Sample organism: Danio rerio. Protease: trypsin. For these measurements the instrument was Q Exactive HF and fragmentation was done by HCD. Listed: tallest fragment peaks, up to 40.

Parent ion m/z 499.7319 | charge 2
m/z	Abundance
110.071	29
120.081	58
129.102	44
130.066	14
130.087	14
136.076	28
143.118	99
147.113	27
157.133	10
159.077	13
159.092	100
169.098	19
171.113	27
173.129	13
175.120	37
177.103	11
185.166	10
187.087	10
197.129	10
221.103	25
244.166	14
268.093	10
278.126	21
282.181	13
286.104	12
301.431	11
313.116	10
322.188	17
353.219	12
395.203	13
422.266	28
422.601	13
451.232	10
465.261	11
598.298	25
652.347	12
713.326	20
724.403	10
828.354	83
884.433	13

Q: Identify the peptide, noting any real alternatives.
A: AVDDFEFR, near certain, 99%

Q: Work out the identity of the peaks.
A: {"143.118": "a2", "828.354": "y6", "120.081": "imm. F", "175.120": "y1", "171.113": "b2", "598.298": "y4", "713.326": "y5", "322.188": "y2", "451.232": "y3"}

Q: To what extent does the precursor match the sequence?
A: That is an error of -1.3 ppm, since the calculated m/z is 499.7325.

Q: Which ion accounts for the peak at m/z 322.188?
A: m/z 322.188 is due to y2, that is, the last 2 residues (FR), charge 1+.

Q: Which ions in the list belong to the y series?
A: y1, y2, y3, y4, y5 and y6.

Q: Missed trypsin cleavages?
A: Count: 0.